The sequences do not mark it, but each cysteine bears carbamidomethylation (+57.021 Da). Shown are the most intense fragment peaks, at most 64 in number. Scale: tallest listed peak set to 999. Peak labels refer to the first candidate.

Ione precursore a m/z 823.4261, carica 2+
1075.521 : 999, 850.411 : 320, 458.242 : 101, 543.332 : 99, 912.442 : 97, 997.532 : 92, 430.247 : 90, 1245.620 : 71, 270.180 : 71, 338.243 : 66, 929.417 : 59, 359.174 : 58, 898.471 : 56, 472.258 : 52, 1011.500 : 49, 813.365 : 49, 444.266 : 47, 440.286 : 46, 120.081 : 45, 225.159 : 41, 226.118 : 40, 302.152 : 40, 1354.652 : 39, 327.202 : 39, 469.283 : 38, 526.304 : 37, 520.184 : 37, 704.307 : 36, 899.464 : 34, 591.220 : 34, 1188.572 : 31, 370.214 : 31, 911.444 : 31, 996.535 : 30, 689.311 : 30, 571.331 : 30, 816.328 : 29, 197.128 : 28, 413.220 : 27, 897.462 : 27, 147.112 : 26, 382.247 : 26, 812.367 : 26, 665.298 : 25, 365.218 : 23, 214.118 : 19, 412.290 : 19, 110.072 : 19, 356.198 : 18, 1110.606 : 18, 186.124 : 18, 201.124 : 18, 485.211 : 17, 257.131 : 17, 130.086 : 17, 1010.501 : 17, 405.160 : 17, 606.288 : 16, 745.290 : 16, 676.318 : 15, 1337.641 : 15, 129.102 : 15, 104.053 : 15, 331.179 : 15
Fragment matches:
m/z 147.112: y1 +K
m/z 606.288: y5
m/z 850.411: y7 +PF
m/z 1075.521: y9 +PQ
m/z 1245.620: y11 +GI
m/z 270.180: b3 +VGL
m/z 458.242: b5 +MG
m/z 571.331: b6 +I
m/z 130.086: y1-NH3
m/z 129.102: a2
m/z 430.247: a5
m/z 543.332: a6
m/z 226.118: internal PQ
m/z 302.152: internal GLM
m/z 359.174: internal GLMG
m/z 405.160: internal PFC
m/z 520.184: internal PFCD
m/z 591.220: internal PFCDA
m/z 704.307: internal PFCDAI
m/z 745.290: internal PQPFCD
m/z 104.053: imm. M
m/z 120.081: imm. F
Rank 1: VGLMGIPQPFCDAIK
Est. probability: 0.99
Modified residues: only the fixed ones
Elemental formula: C74H120N18O20S2
Calculated mass: 1644.8368 Da
Mass error: +0.5 ppm
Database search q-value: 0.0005
Precursor neutral mass: 1644.838 Da
Order taken from the database: V1-L3, P7-Q8, P9-F10, C11-I14

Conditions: Species sampled: Drosophila melanogaster. Experimental condition: strain: w1118; material: sperm from seminal vesicles; time: 7 days old; medium: cornmeal medium. Cleavage enzyme: trypsin. The measurements were made on Q Exactive.